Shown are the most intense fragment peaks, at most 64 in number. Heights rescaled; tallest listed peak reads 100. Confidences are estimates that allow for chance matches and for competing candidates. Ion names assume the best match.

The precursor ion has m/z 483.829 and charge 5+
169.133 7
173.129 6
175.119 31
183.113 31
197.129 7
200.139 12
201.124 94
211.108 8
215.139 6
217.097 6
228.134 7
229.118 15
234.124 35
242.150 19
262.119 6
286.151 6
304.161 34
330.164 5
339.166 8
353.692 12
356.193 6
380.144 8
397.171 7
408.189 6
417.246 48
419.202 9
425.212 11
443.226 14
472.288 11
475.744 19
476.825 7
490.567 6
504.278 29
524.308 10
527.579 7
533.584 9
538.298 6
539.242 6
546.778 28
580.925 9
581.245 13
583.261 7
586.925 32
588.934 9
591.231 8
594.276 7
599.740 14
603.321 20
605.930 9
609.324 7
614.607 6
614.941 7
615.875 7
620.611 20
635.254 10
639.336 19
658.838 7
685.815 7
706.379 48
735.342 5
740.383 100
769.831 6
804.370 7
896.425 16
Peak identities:
175.119	y1
304.161	y2
417.246	y3
504.278	y4
609.324	y11²⁺
685.815	y12²⁺
735.342	y13²⁺
490.567	y13³⁺
533.584	y14³⁺
586.925	y15³⁺
620.611	y16³⁺
228.134	b2
356.193	b3
443.226	b4
286.151	y2-H2O
211.108	b2-NH3
339.166	b3-NH3
425.212	b4-H2O
538.298	b5-H2O
200.139	a2
330.164	ESL internal
Putative peptide: QVQSLTC(cam)EVDALKGTNESLER with a calcium ion in place of two protons (+37.947 Da); the site is not settled
Estimated confidence: 90%

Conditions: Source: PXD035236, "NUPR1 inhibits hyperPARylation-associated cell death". The origin of the sample is Homo sapiens. Conditions of this sample: strain: MiaPaCa-2; material: cell lysate immunoprecipitate; genotype: Flag-NUPR1 overexpression; treatment: glucose starvation; time: 24 h; extract: anti-Flag immunoprecipitation. Digestion: trypsin. Measured on Q Exactive Plus (HCD).